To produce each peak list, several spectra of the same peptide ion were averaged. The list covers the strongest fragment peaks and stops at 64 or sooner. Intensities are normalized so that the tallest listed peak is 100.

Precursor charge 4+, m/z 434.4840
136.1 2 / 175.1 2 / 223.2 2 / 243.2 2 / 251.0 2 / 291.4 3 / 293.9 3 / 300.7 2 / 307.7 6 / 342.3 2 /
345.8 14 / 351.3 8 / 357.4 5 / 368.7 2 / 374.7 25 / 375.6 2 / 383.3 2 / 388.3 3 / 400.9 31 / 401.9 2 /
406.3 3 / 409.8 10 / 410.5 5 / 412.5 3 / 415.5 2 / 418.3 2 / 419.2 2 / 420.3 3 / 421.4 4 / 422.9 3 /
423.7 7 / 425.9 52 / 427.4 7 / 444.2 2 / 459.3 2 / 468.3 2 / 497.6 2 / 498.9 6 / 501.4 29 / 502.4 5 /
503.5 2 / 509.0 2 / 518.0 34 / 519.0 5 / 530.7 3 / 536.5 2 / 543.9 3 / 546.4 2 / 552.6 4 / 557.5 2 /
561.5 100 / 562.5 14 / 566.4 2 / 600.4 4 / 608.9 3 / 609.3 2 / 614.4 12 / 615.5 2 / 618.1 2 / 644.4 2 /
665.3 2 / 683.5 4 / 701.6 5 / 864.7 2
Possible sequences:
- KVC(cam)LLSYASLC(cam)HKR: 99%
Modified residues: carbamidomethylation on C3 and carbamidomethylation on C11 | Elemental formula: C75H127N23O20S2 | Calculated monoisotopic mass: 1733.9069 Da | Matched intensity: 57% | Cleavages seen: 7 of 13 | Taxon: Gallus gallus | Order not fixed by the main ion series: K1-C3, Y7-A8, S9-L10, C11-K13
Fragment ions: y(1) (175.1), y(8)(3+) (345.8), y(9)(3+) (374.7), b(3) (388.3), y(6)(2+) (400.9), b(8)(2+) (468.3), b(4) (501.4), b(4) 13C (502.4), y(8)(2+) (518.0), y(9)(2+) (561.5), y(4) (600.4), b(5) (614.4), b(5) 13C (615.5), y(10)(2+) (618.1), b(6)-H2O (683.5), b(6) (701.6)

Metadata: The origin of the sample is Gallus gallus. Tandem mass spectra were obtained by CID. MS2 resolution: low (0.5 m/z tolerance).